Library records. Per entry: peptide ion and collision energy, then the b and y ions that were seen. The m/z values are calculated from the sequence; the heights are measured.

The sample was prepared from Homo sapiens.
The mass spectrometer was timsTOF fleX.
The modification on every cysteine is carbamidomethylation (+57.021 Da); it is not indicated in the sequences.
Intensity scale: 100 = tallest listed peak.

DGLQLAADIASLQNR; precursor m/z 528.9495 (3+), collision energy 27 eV
897.468,59%[b9] 916.485,76%[y8] 968.505,91%[b10] 987.522,72%[y9] 1058.559,100%[y10]

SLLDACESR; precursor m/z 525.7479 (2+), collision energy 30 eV
429.234,45%[b4] 622.261,40%[y5] 737.288,18%[y6] 850.372,82%[y7] 963.456,100%[y8]

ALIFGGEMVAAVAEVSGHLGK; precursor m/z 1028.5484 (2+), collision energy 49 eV
897.479,100%[y9] 918.475,40%[b9] 989.512,47%[b10] 996.547,49%[y10] 1060.550,21%[b11]
1067.584,69%[y11] 1138.621,63%[y12]

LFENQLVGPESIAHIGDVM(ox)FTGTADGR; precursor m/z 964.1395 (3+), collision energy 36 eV
745.388,18%[b6] 844.456,26%[b7] 901.478,71%[b8] 910.963,56%[b17^2] 960.497,80%[b18^2]
971.425,73%[y9] 995.470,85%[y19^2] 1023.981,100%[y20^2] 1073.515,94%[y21^2] 1130.057,92%[y22^2]
1327.689,43%[b12]

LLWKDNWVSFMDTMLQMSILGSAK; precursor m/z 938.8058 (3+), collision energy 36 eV
806.444,42%[y8] 818.895,76%[b13^2] 880.425,21%[y16^2] 884.415,27%[b14^2] 929.959,67%[y17^2]
934.503,100%[y9] 940.957,12%[b15^2] 956.499,26%[b7] 1004.987,69%[b16^2] 1047.587,33%[y10]
1055.567,22%[b8] 1070.507,12%[b17^2] 1114.023,40%[b18^2] 1178.627,23%[y11] 1394.702,12%[y13]

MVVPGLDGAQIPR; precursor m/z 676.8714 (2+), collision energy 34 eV
840.428,1%[b9] 869.484,1%[y8] 926.505,1%[y9] 968.487,1%[b10] 1023.558,100%[y10]
1081.571,1%[b11] 1122.627,1%[y11] 1221.695,1%[y12]

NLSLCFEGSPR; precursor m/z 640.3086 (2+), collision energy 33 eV
692.336,57%[y6] 852.367,56%[y7] 921.413,85%[b8] 965.451,76%[y8] 1052.483,100%[y9]

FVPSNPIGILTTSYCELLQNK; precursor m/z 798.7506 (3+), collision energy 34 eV
812.430,39%[b8] 904.456,20%[y7] 925.490,91%[y16^2] 925.514,35%[b9] 982.512,39%[y17^2]
1038.598,10%[b10] 1067.519,100%[y8] 1074.554,20%[y19^2] 1139.646,35%[b11] 1154.551,17%[y9]

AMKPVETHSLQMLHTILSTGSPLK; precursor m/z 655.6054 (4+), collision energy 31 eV
656.344,100%[b6] 802.408,37%[b14^2] 802.467,63%[y8] 863.482,42%[y16^2] 915.551,47%[y9]
982.535,70%[y18^2] 1009.532,27%[b18^2] 1016.599,33%[y10] 1047.057,36%[y19^2]

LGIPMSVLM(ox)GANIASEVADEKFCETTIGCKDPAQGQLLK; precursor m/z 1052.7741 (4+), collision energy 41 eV
815.435,16%[y15^2] 854.509,100%[y8] 958.510,25%[b9] 959.972,19%[y17^2] 969.536,16%[y9]
1015.531,90%[b10] 1033.506,90%[y18^2] 1257.662,66%[y11]